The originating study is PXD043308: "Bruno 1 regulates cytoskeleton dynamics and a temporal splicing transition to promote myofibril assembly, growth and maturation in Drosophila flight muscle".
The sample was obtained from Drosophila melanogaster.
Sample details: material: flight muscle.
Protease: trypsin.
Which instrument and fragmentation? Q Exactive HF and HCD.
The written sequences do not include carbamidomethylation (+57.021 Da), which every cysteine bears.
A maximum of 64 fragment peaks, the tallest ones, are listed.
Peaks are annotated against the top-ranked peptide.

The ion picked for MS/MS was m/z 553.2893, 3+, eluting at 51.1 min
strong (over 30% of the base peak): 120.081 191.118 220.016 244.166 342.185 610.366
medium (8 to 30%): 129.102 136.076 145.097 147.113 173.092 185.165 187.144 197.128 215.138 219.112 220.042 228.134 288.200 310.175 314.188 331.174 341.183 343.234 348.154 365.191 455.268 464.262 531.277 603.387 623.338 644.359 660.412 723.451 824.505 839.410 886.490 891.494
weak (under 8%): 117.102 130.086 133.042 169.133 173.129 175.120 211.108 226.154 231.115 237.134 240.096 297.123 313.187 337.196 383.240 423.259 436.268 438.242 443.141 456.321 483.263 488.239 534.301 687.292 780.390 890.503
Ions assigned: [(147.11, "y1 +K"), (383.24, "y3 +HV"), (610.37, "y6 +GGL"), (723.45, "y7 +I"), (824.51, "y8 +T"), (228.13, "b2 +VQ"), (687.29, "b6"), (129.10, "y1-H2O"), (130.09, "y1-NH3"), (211.11, "b2-NH3"), (365.19, "internal GGLH"), (120.08, "immonium F")]
Sequence: VQQDDTFTIGGLHVK (prob. 0.99)
Modifications: none; Mass error: -0.6 ppm; Share of listed intensity explained: 30%; Backbone bonds with an ion: 7 of 14; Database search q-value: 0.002; Observed mass: 1656.846 Da; Residues whose order the peaks leave open: V1-Q2, Q3-T6, G10-L12, H13-V14
Probably co-isolated: AFEILTADPK/2 at m/z 552.80, with b2 219.11, y2 244.17, b3 348.15, y5 531.28, y6 644.36, y8 886.49